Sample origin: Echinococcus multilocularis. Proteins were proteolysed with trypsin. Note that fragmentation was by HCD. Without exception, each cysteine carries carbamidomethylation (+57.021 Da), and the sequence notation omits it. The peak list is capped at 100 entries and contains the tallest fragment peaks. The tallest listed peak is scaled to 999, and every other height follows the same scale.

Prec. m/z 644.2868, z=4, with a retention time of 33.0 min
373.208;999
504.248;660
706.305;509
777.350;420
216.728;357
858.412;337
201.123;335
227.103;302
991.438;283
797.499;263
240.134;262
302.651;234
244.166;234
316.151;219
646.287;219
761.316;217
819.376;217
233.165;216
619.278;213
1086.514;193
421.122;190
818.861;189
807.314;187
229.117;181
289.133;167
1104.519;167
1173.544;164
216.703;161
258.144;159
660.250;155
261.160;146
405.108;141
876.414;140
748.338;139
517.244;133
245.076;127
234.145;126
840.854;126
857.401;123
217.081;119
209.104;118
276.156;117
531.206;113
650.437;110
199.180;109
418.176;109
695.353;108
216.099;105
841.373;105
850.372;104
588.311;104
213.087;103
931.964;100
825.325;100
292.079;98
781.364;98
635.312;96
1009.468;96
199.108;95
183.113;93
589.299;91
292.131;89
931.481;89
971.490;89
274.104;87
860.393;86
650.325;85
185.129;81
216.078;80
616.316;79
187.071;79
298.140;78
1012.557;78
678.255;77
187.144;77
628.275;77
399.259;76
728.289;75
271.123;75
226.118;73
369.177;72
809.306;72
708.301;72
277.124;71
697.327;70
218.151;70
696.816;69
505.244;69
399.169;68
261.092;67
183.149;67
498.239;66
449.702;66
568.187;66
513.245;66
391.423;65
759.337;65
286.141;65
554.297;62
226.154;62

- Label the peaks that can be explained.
  b2-18: 240.134
b2: 258.144
int. ASD: 274.104
y2: 276.156
int. DVA: 286.141
y3: 373.208
int. DEC: 405.108
b3: 418.176
int. CME: 421.122
y4: 504.248
int. CKID: 517.244
b4-18: 531.206
int. CMEF: 568.187
y5: 619.278
b5-18: 660.250
b5: 678.255
y12^2: 696.816
y6: 706.305
y7-18: 759.337
y7: 777.350
b6-18: 807.314
y14^2: 818.861
b6: 825.325
b13-18^2: 840.854
y8-18: 858.412
y8: 876.414
y9: 991.438
y10-18: 1086.514
y10: 1104.519

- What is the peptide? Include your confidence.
  EKCMEFLDECKIDVASDMPEK
Estimated confidence: 0.99
Runners-up: none in contention

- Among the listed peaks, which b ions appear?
  b2, b3, b5 and b6.